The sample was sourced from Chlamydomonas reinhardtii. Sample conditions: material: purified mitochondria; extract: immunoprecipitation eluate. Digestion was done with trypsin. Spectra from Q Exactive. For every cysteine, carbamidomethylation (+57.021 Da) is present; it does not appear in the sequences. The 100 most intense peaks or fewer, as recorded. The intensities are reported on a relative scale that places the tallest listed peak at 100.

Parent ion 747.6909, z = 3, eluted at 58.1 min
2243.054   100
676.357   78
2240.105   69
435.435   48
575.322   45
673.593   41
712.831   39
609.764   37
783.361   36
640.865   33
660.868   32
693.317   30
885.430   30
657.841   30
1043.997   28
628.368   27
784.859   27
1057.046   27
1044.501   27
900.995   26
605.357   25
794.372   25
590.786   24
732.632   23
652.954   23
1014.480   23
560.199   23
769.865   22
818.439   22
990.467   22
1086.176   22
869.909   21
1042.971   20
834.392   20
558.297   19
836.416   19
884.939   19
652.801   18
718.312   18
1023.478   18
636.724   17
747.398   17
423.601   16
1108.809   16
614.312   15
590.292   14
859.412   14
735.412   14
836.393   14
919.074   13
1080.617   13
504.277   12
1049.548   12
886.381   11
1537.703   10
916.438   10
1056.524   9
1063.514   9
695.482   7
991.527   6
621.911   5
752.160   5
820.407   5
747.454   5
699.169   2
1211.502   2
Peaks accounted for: y4 at 504.277, y5 at 575.322, y6 at 676.357, y8 at 818.439, y15++ at 836.393, y16++ at 884.939, y18++ at 1014.480, y19++ at 1042.971, b8 at 820.407, b11++ at 590.292, b15++ at 783.361, b19++ at 990.467, y5-NH3 at 558.297, y9-NH3 at 916.438
Possible peptides: {"GVGCVPIHN(deam)LMEDAATAEISR": "95%"}
Modifications: deamidation on N9
Formula: C93H153N27O33S2
Error: -2.5 ppm
Share of listed intensity explained: 22%
Bonds covered: 11 of 20
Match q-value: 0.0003
From protein: Malate synthase (MS1, Q6X898)
Precursor neutral mass: 2240.051 Da